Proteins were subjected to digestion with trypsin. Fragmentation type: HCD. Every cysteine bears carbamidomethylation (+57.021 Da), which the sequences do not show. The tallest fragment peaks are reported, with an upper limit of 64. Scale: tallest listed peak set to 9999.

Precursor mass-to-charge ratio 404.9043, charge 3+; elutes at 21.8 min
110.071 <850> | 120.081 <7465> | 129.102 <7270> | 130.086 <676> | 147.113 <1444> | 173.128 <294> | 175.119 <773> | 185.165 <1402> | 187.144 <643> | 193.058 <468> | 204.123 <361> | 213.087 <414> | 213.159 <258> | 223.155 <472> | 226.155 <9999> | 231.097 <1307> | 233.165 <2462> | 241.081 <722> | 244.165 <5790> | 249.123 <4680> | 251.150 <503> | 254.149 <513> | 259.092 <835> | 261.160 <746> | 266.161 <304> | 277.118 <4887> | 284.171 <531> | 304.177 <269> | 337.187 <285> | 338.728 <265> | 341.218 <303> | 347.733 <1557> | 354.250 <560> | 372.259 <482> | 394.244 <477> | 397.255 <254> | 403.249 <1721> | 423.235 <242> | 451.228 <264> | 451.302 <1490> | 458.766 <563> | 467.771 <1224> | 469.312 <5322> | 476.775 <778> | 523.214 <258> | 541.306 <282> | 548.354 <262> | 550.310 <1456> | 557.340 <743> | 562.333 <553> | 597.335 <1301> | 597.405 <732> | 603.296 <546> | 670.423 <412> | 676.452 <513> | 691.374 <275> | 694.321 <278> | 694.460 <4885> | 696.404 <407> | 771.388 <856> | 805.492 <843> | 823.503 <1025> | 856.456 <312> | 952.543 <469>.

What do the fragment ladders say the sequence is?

With m/z 404.9043 and charge 3+, the precursor has a neutral mass of 1211.691 Da.

In the y series, reading runs from the C-terminus and begins at water plus a proton (19.018):
y1 147.113: +128.095 = K
y2 244.165: +97.052 = P
y3 372.259: +128.094 = K
y4 469.312: +97.053 = P
y5 597.405: +128.093 = K
y6 694.460: +97.055 = P
y7 823.503: +129.043 = E
y8 952.543: +129.040 = E
Going from the last y ion to the whole peptide (MH+): 260.16 = a gap consistent with F + L/I

Together the steps give {260.16}EEPKPKPK, with each open stretch written as its mass.

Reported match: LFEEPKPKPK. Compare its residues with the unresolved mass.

LF accounts for the 260.16 gap (calc. 260.152).
The peptide's calculated mass is 1211.691 Da.

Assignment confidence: high
Peaks accounted for: immonium F 120.081, y1-H2O 129.102, y1-NH3 130.086, y1 147.113, y2-H2O 226.155, internal EE-CO 231.097, a2 233.165, internal EE-H2O 241.081, y2 244.165, internal FE-CO 249.123, internal EE 259.092, b2 261.160, internal FE 277.118, y6++ 347.733, y3-H2O 354.250, y3 372.259, y7-H2O++ 403.249, y4-H2O 451.302, y8-H2O++ 467.771, y4 469.312, y8++ 476.775, y9-H2O++ 541.306, internal PKPKP 548.354, y9++ 550.310, y5 597.405, y6 694.460, y7-H2O 805.492, y7 823.503, y8 952.543